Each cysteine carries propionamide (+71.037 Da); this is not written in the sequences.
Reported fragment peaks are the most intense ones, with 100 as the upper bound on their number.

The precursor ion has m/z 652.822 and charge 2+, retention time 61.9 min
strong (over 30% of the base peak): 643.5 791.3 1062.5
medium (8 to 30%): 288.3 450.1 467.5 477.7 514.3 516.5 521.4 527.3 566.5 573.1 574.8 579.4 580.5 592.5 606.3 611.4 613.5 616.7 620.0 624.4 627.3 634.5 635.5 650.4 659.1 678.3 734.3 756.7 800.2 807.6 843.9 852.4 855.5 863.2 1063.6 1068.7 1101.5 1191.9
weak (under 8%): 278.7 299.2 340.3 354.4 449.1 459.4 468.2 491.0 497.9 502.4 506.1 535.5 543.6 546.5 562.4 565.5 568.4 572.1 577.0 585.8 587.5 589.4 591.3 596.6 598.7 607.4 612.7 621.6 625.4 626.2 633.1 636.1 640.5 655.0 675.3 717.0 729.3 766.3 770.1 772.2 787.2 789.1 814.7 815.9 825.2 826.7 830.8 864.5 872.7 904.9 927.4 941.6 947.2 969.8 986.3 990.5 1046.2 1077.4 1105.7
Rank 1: IEN(deam)GVIVEMDGK
Posterior probability: 98%
Modified residues: deamidation on N3; Calculated mass: 1303.6330 Da; Bonds covered: 5 of 11; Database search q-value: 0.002; Protein: Propanediol dehydratase large subunit PduC (pduC, A0A4P9C890); Position in protein: 43-54; Protein's organism: Eubacterium maltosivorans; Neutral mass: 1303.629 Da
Peak labels: 450.1 = y_4 | 514.3 = b_5 | 627.3 = b_6 | 643.5 = p-H2O++ | 678.3 = y_6 | 791.3 = y_7 | 855.5 = b_8 | 1062.5 = y_10 | 1063.6 = y_10 M+1 | 1101.5 = b_10

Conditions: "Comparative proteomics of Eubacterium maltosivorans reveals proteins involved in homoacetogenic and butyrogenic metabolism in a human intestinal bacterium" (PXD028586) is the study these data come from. The sample was sourced from Eubacterium maltosivorans. The proteins underwent trypsin digestion. Instrument: LTQ Orbitrap; fragmentation: CID. The fragment scans are low resolution (about ±0.5 m/z).